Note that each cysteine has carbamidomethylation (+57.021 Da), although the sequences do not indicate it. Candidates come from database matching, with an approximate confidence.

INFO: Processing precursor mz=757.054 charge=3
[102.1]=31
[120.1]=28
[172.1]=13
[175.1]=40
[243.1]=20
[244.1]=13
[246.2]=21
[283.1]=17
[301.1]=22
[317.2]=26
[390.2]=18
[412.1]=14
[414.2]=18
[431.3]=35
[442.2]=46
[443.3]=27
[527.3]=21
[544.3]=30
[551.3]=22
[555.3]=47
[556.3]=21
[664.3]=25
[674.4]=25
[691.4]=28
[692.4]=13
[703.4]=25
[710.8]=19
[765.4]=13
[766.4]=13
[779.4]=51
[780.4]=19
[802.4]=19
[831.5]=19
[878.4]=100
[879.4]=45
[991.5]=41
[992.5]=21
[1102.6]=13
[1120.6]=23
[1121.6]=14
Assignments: -
Match: unknown

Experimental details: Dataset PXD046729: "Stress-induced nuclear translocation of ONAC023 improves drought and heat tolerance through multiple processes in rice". Species: Oryza sativa. Experimental condition: strain: Zhonghua 11 (japonica); material: seedlings; extract: anti-FLAG immunoprecipitation, in-gel trypsin digest. Measurements were performed with LTQ Orbitrap Velos as the instrument. Fragments were measured at unit resolution, so match them within 0.5 m/z.